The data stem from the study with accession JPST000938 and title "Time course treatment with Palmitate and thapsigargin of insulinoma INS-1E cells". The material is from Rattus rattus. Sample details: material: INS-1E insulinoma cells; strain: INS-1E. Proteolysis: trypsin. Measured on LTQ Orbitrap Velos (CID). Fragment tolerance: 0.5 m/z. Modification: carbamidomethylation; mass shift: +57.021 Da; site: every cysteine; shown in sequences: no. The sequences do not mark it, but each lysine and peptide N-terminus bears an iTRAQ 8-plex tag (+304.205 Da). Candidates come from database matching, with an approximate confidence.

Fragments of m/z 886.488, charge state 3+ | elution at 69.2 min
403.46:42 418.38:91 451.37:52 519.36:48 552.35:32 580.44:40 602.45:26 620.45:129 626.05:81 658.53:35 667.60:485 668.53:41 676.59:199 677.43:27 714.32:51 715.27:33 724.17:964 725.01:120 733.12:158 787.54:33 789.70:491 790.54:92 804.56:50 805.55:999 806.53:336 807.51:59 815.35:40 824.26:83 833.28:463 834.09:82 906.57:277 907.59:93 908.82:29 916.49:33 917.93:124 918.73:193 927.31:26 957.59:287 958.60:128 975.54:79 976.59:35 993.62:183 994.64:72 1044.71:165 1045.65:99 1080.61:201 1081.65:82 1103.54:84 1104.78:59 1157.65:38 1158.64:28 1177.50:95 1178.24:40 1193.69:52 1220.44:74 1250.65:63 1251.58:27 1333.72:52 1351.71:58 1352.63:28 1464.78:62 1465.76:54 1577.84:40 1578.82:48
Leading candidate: ITTPEEQFTLISSTPQEK
Reliability: 0.99
Modifications: only the fixed ones
Elemental formula: C104[13C]14H193N27[15N]2O39
Calculated monoisotopic mass: 2656.4421 Da
Bonds covered: 13 of 17
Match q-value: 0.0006
Protein match: Alsin (Als2, P0C5Y8)
Precursor neutral mass: 2656.442 Da
Order taken from the database: P4-Q7, P15-Q16
Fragment annotation:
ion	m/z
y4	805.55
b10-H2O²⁺	724.17
b11²⁺	789.70
b9-H2O²⁺	667.60
b12²⁺	833.28
y4 M+1	806.53
b6-H2O	957.59
y5	906.57
y7	1080.61
b9²⁺	676.59
y6	993.62
b10²⁺	733.12
b3	620.45
b6-H2O M+1	958.60
y5 M+1	907.59
b1	418.38
b7	1103.54
b12-H2O²⁺	824.26
y7 M+1	1081.65
b8²⁺	626.05
y6 M+1	994.64
b8	1250.65
b10	1464.78
b9	1351.71
b10 M+1	1465.76
y1	451.37
y8	1193.69
b9-H2O	1333.72
b11 M+1	1578.82
b2	519.36
y4²⁺	403.46
b11	1577.84
y2	580.44
y4-H2O	787.54
b9 M+1	1352.63
b8 M+1	1251.58
b3-H2O	602.45